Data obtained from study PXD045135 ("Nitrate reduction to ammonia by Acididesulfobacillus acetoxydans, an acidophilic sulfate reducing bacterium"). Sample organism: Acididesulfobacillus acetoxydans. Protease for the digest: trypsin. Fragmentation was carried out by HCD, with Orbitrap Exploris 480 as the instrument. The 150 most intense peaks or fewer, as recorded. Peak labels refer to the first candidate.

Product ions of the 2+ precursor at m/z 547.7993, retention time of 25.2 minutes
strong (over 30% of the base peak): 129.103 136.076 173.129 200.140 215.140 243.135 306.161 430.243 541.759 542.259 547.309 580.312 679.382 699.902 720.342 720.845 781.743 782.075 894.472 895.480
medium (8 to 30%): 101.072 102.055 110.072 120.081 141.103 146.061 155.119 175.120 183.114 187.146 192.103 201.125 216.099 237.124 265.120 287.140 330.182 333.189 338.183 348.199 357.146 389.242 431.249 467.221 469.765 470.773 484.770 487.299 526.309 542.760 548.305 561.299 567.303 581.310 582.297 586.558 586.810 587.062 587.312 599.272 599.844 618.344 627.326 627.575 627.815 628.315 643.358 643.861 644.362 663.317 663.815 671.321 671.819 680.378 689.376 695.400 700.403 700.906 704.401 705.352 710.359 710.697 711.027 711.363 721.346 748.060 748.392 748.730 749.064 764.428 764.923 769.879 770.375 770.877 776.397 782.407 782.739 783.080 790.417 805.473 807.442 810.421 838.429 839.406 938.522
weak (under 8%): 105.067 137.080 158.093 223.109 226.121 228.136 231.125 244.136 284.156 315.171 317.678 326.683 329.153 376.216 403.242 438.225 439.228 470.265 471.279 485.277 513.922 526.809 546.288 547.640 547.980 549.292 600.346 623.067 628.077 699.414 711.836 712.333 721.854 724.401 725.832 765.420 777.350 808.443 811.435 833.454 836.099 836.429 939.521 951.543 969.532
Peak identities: 175.12 y1 +R; 338.18 y2 +Y; 580.31 y4 +LE; 679.38 y5 +V; 807.44 y6 +Q; 894.47 y7 +S; 201.13 b2 +SL; 158.09 y1-NH3; 790.42 y6-NH3; 439.23 y7-NH3 2+; 183.11 b2-H2O; 173.13 a2; 470.27 QVLE internal; 101.07 imm. Q; 102.06 imm. E; 136.08 imm. Y; 137.08 imm. Y iso1; 581.31 y4 iso1; 808.44 y6 iso1; 895.48 y7 iso1
Sequence: SLSQVLEYR
Confidence: 99%
PTMs: none
Explained intensity: 22%
Order not shown by the fragments: S1-L2, L6-E7
Likely also present: RIEPLDTEAMAQIR, charge 3, m/z 548.29; its peaks: 487.30 y4; 618.34 y5; 689.38 y6; 724.40 b6